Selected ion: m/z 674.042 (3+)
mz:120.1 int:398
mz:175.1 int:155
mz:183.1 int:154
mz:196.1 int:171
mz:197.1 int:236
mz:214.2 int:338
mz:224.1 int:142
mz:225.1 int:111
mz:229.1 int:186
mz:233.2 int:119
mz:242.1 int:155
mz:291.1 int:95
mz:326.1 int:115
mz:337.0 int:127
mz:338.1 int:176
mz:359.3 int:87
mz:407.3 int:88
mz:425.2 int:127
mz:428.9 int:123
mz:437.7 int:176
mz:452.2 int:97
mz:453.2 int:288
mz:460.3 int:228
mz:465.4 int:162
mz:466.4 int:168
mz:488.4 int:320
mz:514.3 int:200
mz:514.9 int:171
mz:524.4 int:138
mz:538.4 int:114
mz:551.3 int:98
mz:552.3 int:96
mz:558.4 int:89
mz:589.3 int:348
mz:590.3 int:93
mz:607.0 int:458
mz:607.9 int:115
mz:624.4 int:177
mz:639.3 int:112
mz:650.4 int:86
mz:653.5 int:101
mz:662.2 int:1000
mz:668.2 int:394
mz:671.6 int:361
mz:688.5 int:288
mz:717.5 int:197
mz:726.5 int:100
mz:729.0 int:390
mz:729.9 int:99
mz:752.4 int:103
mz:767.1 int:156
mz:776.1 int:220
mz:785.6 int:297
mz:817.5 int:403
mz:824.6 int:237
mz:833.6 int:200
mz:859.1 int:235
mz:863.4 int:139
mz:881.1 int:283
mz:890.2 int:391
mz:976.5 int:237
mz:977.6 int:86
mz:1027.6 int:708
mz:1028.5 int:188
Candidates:
  QLLDVVSHTPIEVETLAR | very high
Chemical formula: C89H150N24O29; Cleavages seen: 11 of 17; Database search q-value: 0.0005; Order not fixed by the main ion series: Q1-L2, V6-T9, P10-I11, L16-A17
Peak annotations:
175.1: y1+
214.2: a2+
224.1: b2-H2O+
242.1: b2+
359.3: y3+
452.2: b4-H2O+
460.3: y4+
488.4: b9-H2O++
514.3: y9++
551.3: b5-H2O+
589.3: y5+
590.3: y5+ iso1
650.4: b6-H2O+
668.2: precursor-H2O+++
688.5: y6+
726.5: y13++
776.1: y14++
817.5: y7+
833.6: y15++
890.2: y16++
1027.6: y9+
1028.5: y9+ iso1

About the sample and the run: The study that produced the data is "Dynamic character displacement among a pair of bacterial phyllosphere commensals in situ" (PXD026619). Species listed for the study: Rhizobium sp. Leaf68 and Sphingomonas sp. Leaf257. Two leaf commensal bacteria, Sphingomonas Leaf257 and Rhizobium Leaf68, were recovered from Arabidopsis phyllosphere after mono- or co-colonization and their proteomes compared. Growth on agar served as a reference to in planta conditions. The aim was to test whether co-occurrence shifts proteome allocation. Digested with trypsin. Fragmentation: HCD; instrument: Orbitrap Fusion. Fragment tolerance: 0.5 m/z.